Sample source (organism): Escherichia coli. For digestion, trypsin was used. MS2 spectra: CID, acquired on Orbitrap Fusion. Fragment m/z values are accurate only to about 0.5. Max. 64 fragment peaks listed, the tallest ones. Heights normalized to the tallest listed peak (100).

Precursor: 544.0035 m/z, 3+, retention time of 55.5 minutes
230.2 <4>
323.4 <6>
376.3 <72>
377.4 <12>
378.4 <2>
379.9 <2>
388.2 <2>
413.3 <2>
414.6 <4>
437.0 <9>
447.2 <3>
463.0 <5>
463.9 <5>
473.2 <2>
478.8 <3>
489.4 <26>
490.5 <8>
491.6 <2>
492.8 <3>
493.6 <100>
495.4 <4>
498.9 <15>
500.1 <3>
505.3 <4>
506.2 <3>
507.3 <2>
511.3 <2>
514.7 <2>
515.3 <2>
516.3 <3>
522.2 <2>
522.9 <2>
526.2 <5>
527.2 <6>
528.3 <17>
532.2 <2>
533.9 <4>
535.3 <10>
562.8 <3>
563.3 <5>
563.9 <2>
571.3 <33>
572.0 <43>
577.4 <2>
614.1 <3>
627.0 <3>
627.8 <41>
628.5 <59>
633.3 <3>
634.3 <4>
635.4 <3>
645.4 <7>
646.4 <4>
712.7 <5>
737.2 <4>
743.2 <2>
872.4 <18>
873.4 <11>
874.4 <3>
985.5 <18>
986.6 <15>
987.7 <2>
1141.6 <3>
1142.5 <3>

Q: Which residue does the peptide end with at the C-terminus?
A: K, lysine.

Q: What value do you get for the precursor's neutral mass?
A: Evaluating 3 × (m/z − 1.00728) gives 1628.989 Da.

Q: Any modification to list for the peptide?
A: Yes. Modification list: a TMT 6/10/11-plex tag on the N-terminus and a TMT 6/10/11-plex tag on K11.

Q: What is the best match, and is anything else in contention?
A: [+229.1629]-VGEEVEIVGIK[+229.1629]
How sure: very strong
Alternative assignments: -

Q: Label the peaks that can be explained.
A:
493.6 → b(7)^2 or y(7)^2
376.3 → y(1)
627.8 → b(10)^2
571.3 → b(9)^2
489.4 → y(2)
985.5 → b(7)
872.4 → b(6)
528.3 → y(3)-H2O
377.4 → y(1) M+1
873.4 → b(6) M+1
437.0 → b(6)^2
490.5 → y(2) M+1
645.4 → y(4)
533.9 → b(8)-H2O^2
1141.6 → b(9)
743.2 → b(5)

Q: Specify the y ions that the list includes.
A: y1, y2 and y4.

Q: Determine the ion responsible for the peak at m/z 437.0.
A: Identity of m/z 437.0: b(6)^2 - the first 6 residues (VGEEVE), charge 2+.

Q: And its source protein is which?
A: Elongation factor Tu (tufA, P0A6N3), residues 239 to 249.